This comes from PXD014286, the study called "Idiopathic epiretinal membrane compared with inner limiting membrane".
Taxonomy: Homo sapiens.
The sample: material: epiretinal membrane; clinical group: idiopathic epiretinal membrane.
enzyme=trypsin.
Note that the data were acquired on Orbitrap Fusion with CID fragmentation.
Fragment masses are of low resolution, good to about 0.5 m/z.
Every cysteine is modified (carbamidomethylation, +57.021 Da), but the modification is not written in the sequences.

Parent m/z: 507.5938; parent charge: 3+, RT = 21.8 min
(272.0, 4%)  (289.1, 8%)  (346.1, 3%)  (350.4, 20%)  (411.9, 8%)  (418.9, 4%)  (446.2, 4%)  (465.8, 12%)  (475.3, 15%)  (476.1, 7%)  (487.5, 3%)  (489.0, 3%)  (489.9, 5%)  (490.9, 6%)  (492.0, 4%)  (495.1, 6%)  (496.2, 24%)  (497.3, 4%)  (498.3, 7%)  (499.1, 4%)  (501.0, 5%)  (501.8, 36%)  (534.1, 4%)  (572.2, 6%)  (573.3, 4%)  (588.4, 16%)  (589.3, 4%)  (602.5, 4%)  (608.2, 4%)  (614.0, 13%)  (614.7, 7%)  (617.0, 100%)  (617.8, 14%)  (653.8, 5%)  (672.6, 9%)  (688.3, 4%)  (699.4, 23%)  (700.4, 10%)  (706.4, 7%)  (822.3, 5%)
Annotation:
446.2 y4
602.5 y6 +GV
699.4 y7 +P
350.4 y7^2
418.9 y8^2 +H
475.3 y9^2 +L
588.4 y11^2 +PE
617.0 y12^2 +G
289.1 b2 +CQ
346.1 b3 +G
572.2 b5 +PE
822.3 b7 +LH
272.0 b2-NH3
411.9 b7^2 or y12^3
501.8 p-H2O^3
700.4 y7 13C
Peptide call: CQGPELHPGVASIR
Confidence: secure, 99%
PTMs: only the fixed ones
Calculated monoisotopic mass: 1519.7565 Da
Precursor error: +2.0 ppm
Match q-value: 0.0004
From protein: Leucine-rich repeat, immunoglobulin-like domain and transmembrane domain-containing protein 1 (LRIT1, Q9P2V4)
Order not fixed by the main ion series: C1-Q2, P4-E5, G9-V10, A11-R14